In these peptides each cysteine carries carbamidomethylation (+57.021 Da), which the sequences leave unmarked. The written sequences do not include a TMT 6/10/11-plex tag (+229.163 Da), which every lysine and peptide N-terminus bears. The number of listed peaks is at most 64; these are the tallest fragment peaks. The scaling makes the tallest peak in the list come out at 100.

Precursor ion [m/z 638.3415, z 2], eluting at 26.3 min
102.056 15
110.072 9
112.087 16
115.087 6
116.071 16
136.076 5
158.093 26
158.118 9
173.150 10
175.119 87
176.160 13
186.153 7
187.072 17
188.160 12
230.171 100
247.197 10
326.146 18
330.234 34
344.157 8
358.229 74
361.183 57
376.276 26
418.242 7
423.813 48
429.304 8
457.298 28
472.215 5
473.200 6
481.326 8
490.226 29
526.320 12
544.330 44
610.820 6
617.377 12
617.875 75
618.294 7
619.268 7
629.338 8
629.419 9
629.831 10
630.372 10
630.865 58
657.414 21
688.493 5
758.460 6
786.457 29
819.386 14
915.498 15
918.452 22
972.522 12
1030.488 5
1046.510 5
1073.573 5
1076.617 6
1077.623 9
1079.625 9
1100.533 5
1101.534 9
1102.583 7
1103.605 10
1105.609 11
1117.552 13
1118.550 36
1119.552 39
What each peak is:
ion	m/z
y1 +R	175.119
y3 +GE	361.183
y4 +E	490.226
y5 +E	619.268
y7 +SI	819.386
y8 +V	918.452
b1 +Q	358.229
b2 +V	457.298
b3 +S	544.330
b4 +I	657.414
b5 +E	786.457
b6 +E	915.498
b7 +G	972.522
y1-NH3	158.093
y3-NH3	344.157
y4-H2O	472.215
y4-NH3	473.200
b3-H2O	526.320
a1	330.234
a2	429.304
a4	629.419
a5	758.460
prec-H2O++	629.338
prec-NH3++	629.831
internal EG	187.072
imm(E)	102.056
imm(R-NH3)	112.087
intact tag	230.171
Top hit: QVSIEEGER (near certain, 99%)
Mods: only the fixed ones
Molecular formula: C50[13C]4H91N14[15N]O20
Calculated mass: 1274.6669 Da
Backbone bonds with an ion: 8 of 8
Species: Mus musculus
Observed mass: 1274.668 Da

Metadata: Source organism: Mus musculus. Sample details: strain: C57BL/6 background; material: tibialis anterior muscle; health: mixed: healthy and Duchenne muscular dystrophy models; time: 16 weeks of age; multiplexed genotypes: wild type, mdx, mdx52 (3 mice each); fraction: IEF fraction 36. The protease here was trypsin. The fragmentation method was HCD, and the measurements were made on Q Exactive.